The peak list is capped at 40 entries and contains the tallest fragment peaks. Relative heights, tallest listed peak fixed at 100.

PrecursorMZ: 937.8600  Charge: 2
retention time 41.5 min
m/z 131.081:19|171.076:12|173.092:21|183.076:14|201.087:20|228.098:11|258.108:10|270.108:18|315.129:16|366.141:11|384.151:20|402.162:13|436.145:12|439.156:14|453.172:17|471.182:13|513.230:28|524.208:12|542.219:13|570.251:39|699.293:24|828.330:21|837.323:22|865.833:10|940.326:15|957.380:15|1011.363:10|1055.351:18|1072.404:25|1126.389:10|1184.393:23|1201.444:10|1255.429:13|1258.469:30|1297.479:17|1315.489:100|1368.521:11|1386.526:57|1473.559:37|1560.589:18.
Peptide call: SGGP[Oxidation]SSAGGEDEEEGHDEL
Confidence in the match: probable, 90%
Other possibilities: none found
Mods: oxidation on P4
Chemical formula: C72H107N21O38
Monoisotopic mass: 1873.7086 Da
Explained intensity: 80%
Bond coverage: 14 of 18
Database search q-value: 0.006
Protein match: Uncharacterized protein (AXG93_4324s1140, A0A176VZV9)
Position in protein: 641-659
Precursor neutral mass: 1873.705 Da
Residues the ladder does not order: S1-G2, H16-L19
Peak labels:
m/z 171.076: internal GP[Oxidation]
m/z 173.092: internal P[Oxidation]S-CO
m/z 183.076: internal P[Oxidation]S-H2O
m/z 201.087: internal P[Oxidation]S
m/z 228.098: internal GGP[Oxidation]
m/z 258.108: internal GP[Oxidation]S
m/z 315.129: b4
m/z 384.151: b5-H2O
m/z 402.162: b5
m/z 439.156: internal EGHD
m/z 453.172: internal EEGH
m/z 471.182: b6-H2O
m/z 513.230: y4
m/z 542.219: b7-H2O
m/z 570.251: y5
m/z 699.293: y6
m/z 828.330: y7
m/z 837.323: y16 2+
m/z 865.833: y17 2+
m/z 957.380: y8
m/z 1072.404: y9
m/z 1201.444: y10
m/z 1258.469: y11
m/z 1297.479: y12-H2O
m/z 1315.489: y12
m/z 1368.521: y13-H2O
m/z 1386.526: y13
m/z 1473.559: y14
m/z 1560.589: y15

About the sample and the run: Taxon: Marchantia polymorpha. Protease: trypsin. Spectra from Orbitrap Exploris 480, fragmentation method HCD.